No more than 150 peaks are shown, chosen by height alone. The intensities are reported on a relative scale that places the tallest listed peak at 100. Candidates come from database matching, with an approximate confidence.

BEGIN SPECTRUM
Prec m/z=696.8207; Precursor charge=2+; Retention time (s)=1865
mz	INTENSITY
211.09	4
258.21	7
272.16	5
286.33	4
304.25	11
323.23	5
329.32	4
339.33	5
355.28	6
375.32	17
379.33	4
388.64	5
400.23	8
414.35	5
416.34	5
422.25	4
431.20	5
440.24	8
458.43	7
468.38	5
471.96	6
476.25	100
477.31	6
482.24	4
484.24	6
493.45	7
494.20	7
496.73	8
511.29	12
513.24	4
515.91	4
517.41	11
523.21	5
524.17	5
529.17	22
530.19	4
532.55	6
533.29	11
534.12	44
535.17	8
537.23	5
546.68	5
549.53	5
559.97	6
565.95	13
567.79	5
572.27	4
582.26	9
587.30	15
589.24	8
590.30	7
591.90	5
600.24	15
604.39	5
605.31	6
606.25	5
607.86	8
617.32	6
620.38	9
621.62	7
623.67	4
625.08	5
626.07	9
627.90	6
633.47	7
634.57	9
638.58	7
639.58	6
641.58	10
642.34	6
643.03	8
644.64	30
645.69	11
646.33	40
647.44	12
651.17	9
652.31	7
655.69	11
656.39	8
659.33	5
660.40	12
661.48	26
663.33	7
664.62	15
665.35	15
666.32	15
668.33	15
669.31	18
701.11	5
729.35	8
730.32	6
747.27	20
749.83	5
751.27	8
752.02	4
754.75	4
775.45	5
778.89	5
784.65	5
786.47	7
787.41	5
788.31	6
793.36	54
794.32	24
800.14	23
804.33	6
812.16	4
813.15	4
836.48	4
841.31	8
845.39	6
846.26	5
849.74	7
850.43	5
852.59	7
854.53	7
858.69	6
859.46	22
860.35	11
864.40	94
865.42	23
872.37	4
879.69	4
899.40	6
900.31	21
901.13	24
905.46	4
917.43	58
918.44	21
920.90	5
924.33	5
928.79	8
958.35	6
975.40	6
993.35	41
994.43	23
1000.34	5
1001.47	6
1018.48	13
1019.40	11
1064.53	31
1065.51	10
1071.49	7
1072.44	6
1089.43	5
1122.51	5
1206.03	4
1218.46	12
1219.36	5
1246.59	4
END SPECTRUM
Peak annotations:
* 304.25 = y2
* 375.32 = y3
* 476.25 = y4
* 589.24 = y5
* 646.33 = y6
* 793.36 = y7
* 864.40 = y8
* 993.35 = y9
* 1064.53 = y10
* 661.48 = y13^2
* 400.23 = b5
* 529.17 = b6
* 600.24 = b7
* 747.27 = b8
* 804.33 = b9
* 917.43 = b10
* 1018.48 = b11
* 1089.43 = b12
* 1218.46 = b13
* 975.40 = y9-H2O
* 511.29 = b6-H2O
* 582.26 = b7-H2O
* 729.35 = b8-H2O
* 899.40 = b10-H2O
* 1071.49 = b12-H2O
* 477.31 = y4 13C
* 530.19 = b6 13C
* 647.44 = y6 13C
* 794.32 = y7 13C
* 865.42 = y8 13C
* 918.44 = b10 13C
* 994.43 = y9 13C
* 1019.40 = b11 13C
* 1065.51 = y10 13C
* 1072.44 = b12-H2O 13C
* 1219.36 = b13 13C
Candidate sequences: {"AADAAEAM[Oxidation]GITAER": "firm"}
Elemental formula: C55H93N17O23S; Monoisotopic mass: 1391.6351 Da; Error: -5.9 ppm; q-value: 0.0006; Protein: Acetyl-coenzyme A carboxylase carboxyl transferase subunit alpha (accA, Q88MG4); Protein positions: 241-254; Taxon: Pseudomonas putida; Observed mass: 1391.627 Da; Residues the ladder does not order: A2-A4

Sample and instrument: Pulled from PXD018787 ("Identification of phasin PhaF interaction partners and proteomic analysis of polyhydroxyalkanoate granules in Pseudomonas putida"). This sample is of Pseudomonas putida KT2440 origin. The peptides result from digestion with trypsin. These are CID spectra acquired on LTQ Orbitrap Velos. MS2 resolution: low (0.5 m/z tolerance).